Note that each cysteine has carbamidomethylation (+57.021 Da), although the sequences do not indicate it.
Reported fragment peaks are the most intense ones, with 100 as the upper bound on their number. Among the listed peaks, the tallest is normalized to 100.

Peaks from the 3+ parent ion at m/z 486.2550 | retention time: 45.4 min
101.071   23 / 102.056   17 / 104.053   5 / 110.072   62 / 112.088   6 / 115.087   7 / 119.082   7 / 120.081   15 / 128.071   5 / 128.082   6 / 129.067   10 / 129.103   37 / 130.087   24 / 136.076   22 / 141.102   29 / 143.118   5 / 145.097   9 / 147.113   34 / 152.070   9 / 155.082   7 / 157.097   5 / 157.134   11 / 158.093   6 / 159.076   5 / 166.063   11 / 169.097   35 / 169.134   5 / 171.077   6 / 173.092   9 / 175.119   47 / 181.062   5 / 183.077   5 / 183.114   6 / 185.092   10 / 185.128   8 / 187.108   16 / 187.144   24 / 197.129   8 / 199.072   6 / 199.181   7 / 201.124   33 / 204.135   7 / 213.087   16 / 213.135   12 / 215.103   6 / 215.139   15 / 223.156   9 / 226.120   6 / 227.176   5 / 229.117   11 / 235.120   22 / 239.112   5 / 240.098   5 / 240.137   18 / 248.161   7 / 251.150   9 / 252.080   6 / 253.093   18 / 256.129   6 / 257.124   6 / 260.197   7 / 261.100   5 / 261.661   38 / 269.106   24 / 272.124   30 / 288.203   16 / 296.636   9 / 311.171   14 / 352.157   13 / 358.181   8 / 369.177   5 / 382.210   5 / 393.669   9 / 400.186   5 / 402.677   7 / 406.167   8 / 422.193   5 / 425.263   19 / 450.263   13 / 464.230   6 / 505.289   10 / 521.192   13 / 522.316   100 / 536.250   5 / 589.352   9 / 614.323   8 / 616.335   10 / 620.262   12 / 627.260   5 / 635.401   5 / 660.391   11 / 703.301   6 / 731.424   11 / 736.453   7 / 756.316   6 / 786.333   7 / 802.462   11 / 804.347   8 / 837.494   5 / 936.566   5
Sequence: MHHDVTTIPHLR, 0.99
Modified residues: none
Molecular formula: C63H101N21O17S
Error: +1.8 ppm
Cleavages seen: 10 of 11
Organism: Caenorhabditis elegans
Observed mass: 1455.743 Da
Order not shown by the fragments: M1-H2
Fragment annotation: y1+ 175.119, y2+ 288.203, y3+ 425.263, y3++ 213.135, y4+ 522.316, y4++ 261.661, y5+ 635.401, y6+ 736.453, y7+ 837.494, y8+ 936.566, b2+ 269.106, b3+ 406.167, b4+ 521.192, b4++ 261.100, b5+ 620.262, y1-NH3+ 158.093, y4-NH3+ 505.289, b6-H2O+ 703.301, b6-H2O++ 352.157, b7-H2O+ 804.347, b7-H2O++ 402.677, immonium M 104.053, immonium H 110.072, immonium R-NH3 112.088

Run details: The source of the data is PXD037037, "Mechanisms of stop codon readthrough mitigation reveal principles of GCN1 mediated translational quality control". The study covers Caenorhabditis elegans and Homo sapiens. Proteins were cut into peptides with trypsin. Note that the data were acquired on Q Exactive HF with HCD fragmentation.